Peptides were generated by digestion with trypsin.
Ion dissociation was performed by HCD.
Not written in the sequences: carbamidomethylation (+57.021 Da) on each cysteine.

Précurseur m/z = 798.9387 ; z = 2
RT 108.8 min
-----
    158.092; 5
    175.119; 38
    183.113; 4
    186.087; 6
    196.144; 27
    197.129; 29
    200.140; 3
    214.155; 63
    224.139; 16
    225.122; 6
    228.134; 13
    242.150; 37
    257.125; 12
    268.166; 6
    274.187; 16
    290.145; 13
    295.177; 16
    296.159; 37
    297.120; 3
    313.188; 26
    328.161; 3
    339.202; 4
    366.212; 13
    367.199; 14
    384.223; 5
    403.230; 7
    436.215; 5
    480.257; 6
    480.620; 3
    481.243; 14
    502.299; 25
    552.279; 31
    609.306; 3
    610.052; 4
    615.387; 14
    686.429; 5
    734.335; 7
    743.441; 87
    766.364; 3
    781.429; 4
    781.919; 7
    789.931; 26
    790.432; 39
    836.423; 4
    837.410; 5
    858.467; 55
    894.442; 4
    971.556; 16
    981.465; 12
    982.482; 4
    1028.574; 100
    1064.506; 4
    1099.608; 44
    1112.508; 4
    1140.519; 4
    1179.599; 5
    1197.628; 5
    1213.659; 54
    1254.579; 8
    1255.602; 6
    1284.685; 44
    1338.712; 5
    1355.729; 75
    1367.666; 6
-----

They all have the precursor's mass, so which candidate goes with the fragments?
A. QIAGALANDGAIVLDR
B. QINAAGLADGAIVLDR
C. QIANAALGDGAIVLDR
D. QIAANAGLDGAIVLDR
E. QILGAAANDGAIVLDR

Chosen: D (QIAANAGLDGAIVLDR). Matched b and y ions per candidate: 13 for A, 12 for B, 15 for C, 17 for D and 11 for E.

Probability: 99%
Peak identities:
158.092 → y1-NH3
175.119 → y1
186.087 → int. AN
214.155 → a2
224.139 → b2-H2O
225.122 → b2-NH3
242.150 → b2
257.125 → int. AAN
290.145 → y2
295.177 → b3-H2O
296.159 → b3-NH3
313.188 → b3
328.161 → int. AANA
366.212 → b4-H2O
367.199 → b4-NH3
384.223 → b4
403.230 → y3
480.257 → b5-H2O
481.243 → b5-NH3
502.299 → y4
552.279 → b6-NH3
609.306 → b7-NH3
615.387 → y5
686.429 → y6
743.441 → y7
789.931 → precursor-H2O(2+)
790.432 → precursor-NH3(2+)
836.423 → b9-H2O
837.410 → b9-NH3
858.467 → y8
894.442 → b10-NH3
971.556 → y9
1028.574 → y10
1099.608 → y11
1213.659 → y12
1284.685 → y13
1338.712 → y14-NH3
1355.729 → y14